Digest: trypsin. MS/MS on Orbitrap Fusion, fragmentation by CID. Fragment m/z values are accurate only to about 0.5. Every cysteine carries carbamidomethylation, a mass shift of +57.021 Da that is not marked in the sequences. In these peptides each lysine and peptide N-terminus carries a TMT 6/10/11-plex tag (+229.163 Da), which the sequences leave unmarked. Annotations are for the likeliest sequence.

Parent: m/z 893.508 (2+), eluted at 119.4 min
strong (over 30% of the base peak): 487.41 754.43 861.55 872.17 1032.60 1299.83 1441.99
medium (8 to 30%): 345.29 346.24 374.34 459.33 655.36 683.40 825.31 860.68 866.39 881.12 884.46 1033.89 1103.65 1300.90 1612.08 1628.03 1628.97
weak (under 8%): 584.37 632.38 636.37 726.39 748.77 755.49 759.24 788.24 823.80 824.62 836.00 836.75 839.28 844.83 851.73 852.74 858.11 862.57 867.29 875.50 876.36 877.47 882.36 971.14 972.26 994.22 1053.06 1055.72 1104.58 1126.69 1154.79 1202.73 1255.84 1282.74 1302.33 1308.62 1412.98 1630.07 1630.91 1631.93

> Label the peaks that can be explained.
y3 +AVR	345.29
y6 +TAD	632.38
y10	1032.60
y11 +A	1103.65
y12 +V	1202.73
y13 +P	1299.83
y14 +L	1412.98
b2 +GS	374.34
b3 +L	487.41
b4 +P	584.37
b5 +V	683.40
b6 +A	754.43
b7 +P	851.73
b9 +FG	1055.72
b10 +V	1154.79
b11 +T	1255.84
b13 +AD	1441.99
b15 +AV	1612.08
y13-NH3	1282.74
a10	1126.69
a3 or y9-H2O++	459.33
p-H2O++	884.46
b6 isotope	755.49
y11 isotope	1104.58
y13 isotope	1300.90

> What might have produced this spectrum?
GSLPVAPFGVTADAVR
Assignment confidence: firm